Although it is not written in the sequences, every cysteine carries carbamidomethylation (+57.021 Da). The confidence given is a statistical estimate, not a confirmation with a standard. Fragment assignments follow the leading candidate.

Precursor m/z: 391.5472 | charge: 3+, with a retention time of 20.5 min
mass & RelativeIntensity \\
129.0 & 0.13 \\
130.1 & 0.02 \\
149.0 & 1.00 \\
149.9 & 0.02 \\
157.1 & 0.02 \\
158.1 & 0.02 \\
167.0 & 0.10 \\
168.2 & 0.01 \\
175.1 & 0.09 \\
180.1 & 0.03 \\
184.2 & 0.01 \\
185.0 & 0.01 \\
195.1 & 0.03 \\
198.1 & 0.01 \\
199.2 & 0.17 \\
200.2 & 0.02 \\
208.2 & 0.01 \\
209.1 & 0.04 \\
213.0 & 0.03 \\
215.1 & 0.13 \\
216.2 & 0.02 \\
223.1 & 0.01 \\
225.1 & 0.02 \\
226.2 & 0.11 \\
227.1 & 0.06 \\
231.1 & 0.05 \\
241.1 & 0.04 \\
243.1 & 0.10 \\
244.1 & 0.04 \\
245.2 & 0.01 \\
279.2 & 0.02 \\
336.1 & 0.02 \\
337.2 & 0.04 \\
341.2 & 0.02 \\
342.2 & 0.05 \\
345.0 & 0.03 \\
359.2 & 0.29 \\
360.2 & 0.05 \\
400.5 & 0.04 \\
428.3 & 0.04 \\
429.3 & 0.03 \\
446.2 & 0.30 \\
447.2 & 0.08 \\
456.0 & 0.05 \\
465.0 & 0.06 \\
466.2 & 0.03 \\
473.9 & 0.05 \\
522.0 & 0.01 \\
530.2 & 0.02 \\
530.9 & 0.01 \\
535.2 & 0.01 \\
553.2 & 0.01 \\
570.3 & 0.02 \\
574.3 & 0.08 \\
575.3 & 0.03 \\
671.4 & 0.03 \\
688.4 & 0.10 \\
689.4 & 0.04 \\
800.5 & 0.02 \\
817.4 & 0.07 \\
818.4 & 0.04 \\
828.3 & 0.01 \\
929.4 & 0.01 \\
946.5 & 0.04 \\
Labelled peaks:
mz,ion
175.1,y1 +R
359.2,y3 +PS
180.1,y3^2
446.2,y4 +S
574.3,y5 +K
688.4,y6 +N
817.4,y7 +E
946.5,y8 +E
473.9,y8^2
243.1,b4^2
341.2,y3-18
342.2,y3-17
428.3,y4-18
209.1,b2-18
199.2,a2
360.2,y3+i
575.3,y5+i
689.4,y6+i
818.4,y7+i
Shortlist:
1. LLEENKSPSR, 99%
Modified residues: none
Formula: C49H85N15O18
Mass error: +0.1 ppm
Explained intensity: 39%
Backbone bonds with an ion: 7 of 9
Protein: Isocitrate dehydrogenase [NADP] (MSMEG_1654, A0QSZ3)
Protein positions: 643-652
Measured neutral mass: 1171.620 Da
Stretches of unproven order: P8-S9

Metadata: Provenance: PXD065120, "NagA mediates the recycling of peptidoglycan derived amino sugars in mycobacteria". Organism: Mycolicibacterium smegmatis. Experimental condition: material: whole cells; medium: Middlebrook 7H9; time: mid-exponential phase (OD600 0.8); genotype: nagA deletion mutant. Digest: trypsin. Instrument | Orbitrap Fusion. Fragments were measured at unit resolution, so match them within 0.5 m/z.